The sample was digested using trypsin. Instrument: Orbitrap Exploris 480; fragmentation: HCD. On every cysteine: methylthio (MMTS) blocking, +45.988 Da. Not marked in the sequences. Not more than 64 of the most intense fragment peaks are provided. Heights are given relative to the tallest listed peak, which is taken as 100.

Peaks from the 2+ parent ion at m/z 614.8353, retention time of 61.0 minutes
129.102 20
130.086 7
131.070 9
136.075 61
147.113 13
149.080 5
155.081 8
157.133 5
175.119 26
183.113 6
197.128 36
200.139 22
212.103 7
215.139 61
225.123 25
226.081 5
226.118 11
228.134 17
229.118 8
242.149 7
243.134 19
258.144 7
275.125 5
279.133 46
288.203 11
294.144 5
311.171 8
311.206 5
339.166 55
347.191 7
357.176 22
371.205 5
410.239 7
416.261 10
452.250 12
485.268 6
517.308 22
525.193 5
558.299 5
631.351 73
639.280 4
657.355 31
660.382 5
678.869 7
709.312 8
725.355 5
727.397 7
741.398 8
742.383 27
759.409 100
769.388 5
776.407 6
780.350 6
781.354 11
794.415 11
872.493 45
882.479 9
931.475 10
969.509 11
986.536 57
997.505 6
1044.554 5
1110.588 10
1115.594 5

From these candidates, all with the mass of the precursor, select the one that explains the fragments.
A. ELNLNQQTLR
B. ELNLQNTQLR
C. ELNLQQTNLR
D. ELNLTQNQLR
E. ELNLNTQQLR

B: ELNLQNTQLR. For the b and y ions, the match counts are 8 for A, 10 for B, 8 for C, 8 for D and 8 for E.

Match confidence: 0.99
Annotation: 175.119 -> y1, 288.203 -> y2, 416.261 -> y3, 517.308 -> y4, 631.351 -> y5, 759.409 -> y6, 872.493 -> y7, 986.536 -> y8, 243.134 -> b2, 357.176 -> b3, 741.398 -> y6-H2O, 742.383 -> y6-NH3, 371.205 -> y6-H2O 2+, 969.509 -> y8-NH3, 225.123 -> b2-H2O, 339.166 -> b3-H2O, 452.250 -> b4-H2O, 215.139 -> a2, 200.139 -> int. LN-CO, 228.134 -> int. LN, 242.149 -> int. LQ